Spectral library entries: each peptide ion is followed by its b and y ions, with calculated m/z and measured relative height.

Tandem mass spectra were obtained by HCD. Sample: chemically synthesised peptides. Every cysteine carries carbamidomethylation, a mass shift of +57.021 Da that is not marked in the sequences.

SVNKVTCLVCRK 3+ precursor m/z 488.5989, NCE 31
[147.113] 0.07 (y1)
[187.108] 0.17 (b2)
[281.660] 0.04 (y4^2)
[303.214] 0.02 (y2)
[338.202] 0.02 (y5^2)
[395.200] 0.02 (b7^2)
[418.217] 0.11 (y6^2)
[429.246] 0.10 (b4)
[463.245] 0.29 (y3)
[468.741] 0.22 (y7^2)
[518.276] 0.41 (y8^2)
[528.314] 0.02 (b5)
[562.313] 0.33 (y4)
[582.323] 0.17 (y9^2)
[639.344] 1.00 (y10^2)
[659.342] 0.02 (b11^2)
[675.397] 0.25 (y5)
[688.879] 0.05 (y11^2)
[789.392] 0.04 (b7)
[835.428] 0.16 (y6)
[936.475] 0.25 (y7)
[1035.544] 0.05 (y8)
[1163.639] 0.01 (y9)

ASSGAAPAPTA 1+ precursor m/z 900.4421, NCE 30
[288.155] 1.00 (y3)
[359.193] 0.10 (y4)
[374.167] 0.08 (b5)
[445.204] 0.11 (b6)
[456.245] 0.69 (y5)
[527.282] 0.12 (y6)
[542.257] 0.09 (b7)
[613.294] 0.21 (b8)

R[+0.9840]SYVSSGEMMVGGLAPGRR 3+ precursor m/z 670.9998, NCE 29
[175.119] 0.02 (y1)
[245.124] 0.03 (b2)
[408.188] 0.02 (b3)
[572.808] 0.04 (y11^2)
[637.329] 0.01 (y12^2)
[665.840] 0.11 (y13^2)
[709.356] 0.20 (y14^2)
[752.872] 1.00 (y15^2)
[802.406] 0.35 (y16^2)
[883.937] 0.17 (y17^2)
[927.453] 0.11 (y18^2)

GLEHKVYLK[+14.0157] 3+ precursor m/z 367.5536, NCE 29
[161.128] 0.57 (y1)
[171.113] 0.22 (b2)
[219.142] 0.01 (y3^2)
[274.213] 0.50 (y2)
[332.723] 0.05 (y5^2)
[401.253] 1.00 (y6^2)
[437.214] 0.05 (b4)
[437.276] 0.96 (y3)
[465.774] 0.23 (y7^2)
[536.344] 0.82 (y4)
[565.309] 0.08 (b5)
[664.439] 0.94 (y5)
[801.498] 0.04 (y6)